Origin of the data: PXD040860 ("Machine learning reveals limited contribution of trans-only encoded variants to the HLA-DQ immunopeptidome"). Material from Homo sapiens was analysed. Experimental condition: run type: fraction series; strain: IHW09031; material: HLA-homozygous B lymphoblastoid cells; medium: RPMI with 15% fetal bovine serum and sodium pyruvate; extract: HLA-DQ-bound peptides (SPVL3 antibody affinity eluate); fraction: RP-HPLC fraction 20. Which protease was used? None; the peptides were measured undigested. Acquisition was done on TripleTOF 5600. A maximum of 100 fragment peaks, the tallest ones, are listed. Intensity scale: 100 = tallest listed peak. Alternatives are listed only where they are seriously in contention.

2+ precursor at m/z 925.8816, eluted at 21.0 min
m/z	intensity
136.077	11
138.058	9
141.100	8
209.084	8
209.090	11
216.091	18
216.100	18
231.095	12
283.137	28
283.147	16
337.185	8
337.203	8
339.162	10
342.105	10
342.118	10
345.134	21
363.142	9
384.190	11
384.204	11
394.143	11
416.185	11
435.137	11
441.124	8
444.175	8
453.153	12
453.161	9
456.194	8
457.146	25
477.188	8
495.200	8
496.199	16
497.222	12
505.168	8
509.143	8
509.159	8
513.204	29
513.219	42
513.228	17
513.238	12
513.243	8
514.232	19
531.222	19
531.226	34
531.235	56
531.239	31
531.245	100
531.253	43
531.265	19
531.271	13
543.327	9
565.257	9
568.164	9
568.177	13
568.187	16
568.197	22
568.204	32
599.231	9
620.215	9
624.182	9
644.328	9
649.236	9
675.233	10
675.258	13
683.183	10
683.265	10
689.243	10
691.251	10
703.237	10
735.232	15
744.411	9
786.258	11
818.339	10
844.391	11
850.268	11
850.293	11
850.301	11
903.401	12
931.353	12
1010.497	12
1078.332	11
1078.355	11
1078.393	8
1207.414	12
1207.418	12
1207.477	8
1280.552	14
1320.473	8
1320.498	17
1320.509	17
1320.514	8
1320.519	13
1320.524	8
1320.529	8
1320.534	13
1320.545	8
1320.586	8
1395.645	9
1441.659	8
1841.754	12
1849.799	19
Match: EPEDDYDDVEIPANTE
Match confidence: probable, 90%
PTMs: none
Formula: C77H111N17O36
Precursor mass error: +5.9 ppm
Share of listed intensity explained: 15%
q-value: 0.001
Protein's organism: Homo sapiens
Neutral mass: 1849.749 Da
Fragment assignments: {"136.08": "immonium Y", "209.09": "b(2)-H2O", "231.10": "y(2)-H2O", "345.13": "y(3)-H2O", "363.14": "y(3)", "416.19": "y(4)-H2O", "453.16": "b(4)-H2O", "513.23": "y(5)-H2O", "514.23": "y(5)-NH3", "531.24": "y(5)", "568.19": "b(5)-H2O", "644.33": "y(6)", "1078.39": "b(9)", "1207.42": "b(10)", "1320.51": "b(11)"}